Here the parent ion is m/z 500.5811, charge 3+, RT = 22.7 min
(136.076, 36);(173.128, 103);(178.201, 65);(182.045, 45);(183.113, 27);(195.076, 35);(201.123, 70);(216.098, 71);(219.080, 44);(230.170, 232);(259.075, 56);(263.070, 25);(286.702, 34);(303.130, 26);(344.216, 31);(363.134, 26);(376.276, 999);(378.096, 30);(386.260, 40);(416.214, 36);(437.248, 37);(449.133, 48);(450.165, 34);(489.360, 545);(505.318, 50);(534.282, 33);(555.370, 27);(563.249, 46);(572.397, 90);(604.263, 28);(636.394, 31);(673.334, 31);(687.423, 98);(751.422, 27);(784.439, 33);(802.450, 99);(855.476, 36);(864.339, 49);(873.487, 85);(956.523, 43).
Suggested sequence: SSQDMLSVM[+15.9949]EK[+229.1629]
ID confidence: 0.45
Also possible: anything else 0.55
Measured neutral mass: 1498.721 Da
Explained peaks: 376.276: y1 | 505.318: y2 | 751.422: y4 | 303.130: b3 | 687.423: y4-CH4SO | 230.170: cleaved tag

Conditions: The sample under study is from Mus musculus. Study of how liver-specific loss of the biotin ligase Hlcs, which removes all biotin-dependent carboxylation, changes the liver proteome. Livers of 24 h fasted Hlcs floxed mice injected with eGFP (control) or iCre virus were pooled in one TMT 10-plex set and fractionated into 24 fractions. Conditions of this sample: run type: fraction series; material: liver; genotype: Hlcs floxed; time: 24 h fasted; tmt mix: eGFP-injected control and iCre-injected Hlcs liver knockout; fraction: 2. The protease used was trypsin. Spectra were recorded on Orbitrap Fusion Lumos using HCD fragmentation.